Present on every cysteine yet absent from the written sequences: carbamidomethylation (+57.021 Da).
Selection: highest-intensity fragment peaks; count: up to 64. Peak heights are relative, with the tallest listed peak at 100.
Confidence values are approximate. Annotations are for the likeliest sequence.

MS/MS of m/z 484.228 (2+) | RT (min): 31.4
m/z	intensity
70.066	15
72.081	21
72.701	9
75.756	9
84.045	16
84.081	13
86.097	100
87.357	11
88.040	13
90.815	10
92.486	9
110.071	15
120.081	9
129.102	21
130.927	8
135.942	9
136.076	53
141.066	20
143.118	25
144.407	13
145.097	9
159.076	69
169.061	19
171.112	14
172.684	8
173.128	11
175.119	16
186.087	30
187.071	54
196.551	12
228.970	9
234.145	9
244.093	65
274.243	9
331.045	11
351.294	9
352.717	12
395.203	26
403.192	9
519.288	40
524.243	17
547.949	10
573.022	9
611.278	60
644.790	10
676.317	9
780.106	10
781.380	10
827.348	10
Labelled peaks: y1 = 175.119, y3 = 395.203, y4 = 524.243, y5 = 611.278, y7 = 781.380, b2 = 187.071, b3 = 244.093, b2-H2O = 169.061, a1 = 88.040, a2 = 159.076, int(GL-CO) = 143.118, int(GL) = 171.112, Imm-E-H2O = 84.045, Imm-L/I = 86.097, Imm-Y = 136.076
Hits:
#1 DAGLSEGYR - 99%
Modified residues: none | Formula: C40H62N12O16 | Calculated mass: 966.4407 Da | Bonds covered: 6 of 8 | Protein match: Histidine triad nucleotide binding protein 1 (hint1, A0A671YHM7) | Protein positions: 87-95 | Precursor neutral mass: 966.441 Da | Order not shown by the fragments: D1-A2, G7-Y8

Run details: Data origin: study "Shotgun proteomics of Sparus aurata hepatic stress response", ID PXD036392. Origin (species): Sparus aurata. Peptides were produced with trypsin as the protease. Spectra were acquired on Q Exactive.